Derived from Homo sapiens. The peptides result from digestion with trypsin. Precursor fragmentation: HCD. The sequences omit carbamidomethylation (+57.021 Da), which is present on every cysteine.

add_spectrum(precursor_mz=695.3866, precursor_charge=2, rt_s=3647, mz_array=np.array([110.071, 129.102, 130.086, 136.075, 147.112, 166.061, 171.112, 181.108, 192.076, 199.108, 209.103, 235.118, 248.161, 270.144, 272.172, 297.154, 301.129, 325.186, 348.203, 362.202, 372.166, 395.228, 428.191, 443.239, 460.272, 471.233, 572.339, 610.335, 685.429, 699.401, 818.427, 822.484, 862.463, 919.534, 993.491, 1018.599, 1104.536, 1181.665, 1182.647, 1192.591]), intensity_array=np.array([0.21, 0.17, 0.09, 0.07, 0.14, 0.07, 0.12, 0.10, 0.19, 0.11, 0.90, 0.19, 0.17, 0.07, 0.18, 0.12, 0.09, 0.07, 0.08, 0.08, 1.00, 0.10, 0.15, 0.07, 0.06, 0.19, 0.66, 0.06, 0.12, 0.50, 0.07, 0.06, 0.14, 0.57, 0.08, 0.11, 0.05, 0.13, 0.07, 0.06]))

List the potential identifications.
AHYVPHLPINTK [confident]

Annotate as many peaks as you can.
147.112 y1, 248.161 y2, 362.202 y3, 572.339 y5, 685.429 y6, 822.484 y7, 919.534 y8, 460.272 y8 2+, 1018.599 y9, 1181.665 y10, 209.103 b2, 372.166 b3, 471.233 b4, 818.427 b7, 129.102 y1-H2O, 130.086 y1-NH3, 181.108 a2, 443.239 a4, 235.118 PH internal, 301.129 HY internal, 325.186 PIN internal, 348.203 PHL internal, 110.071 imm(H), 136.075 imm(Y)

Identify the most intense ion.
m/z 372.166 is labelled b3, which refers to the first 3 residues (AHY), charge 1+.

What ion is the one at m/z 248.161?
The ion at m/z 248.161 is y2, corresponding to the last 2 residues (TK), charge 1+.

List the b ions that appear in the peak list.
b2, b3, b4 and b7.

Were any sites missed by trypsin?
No, none.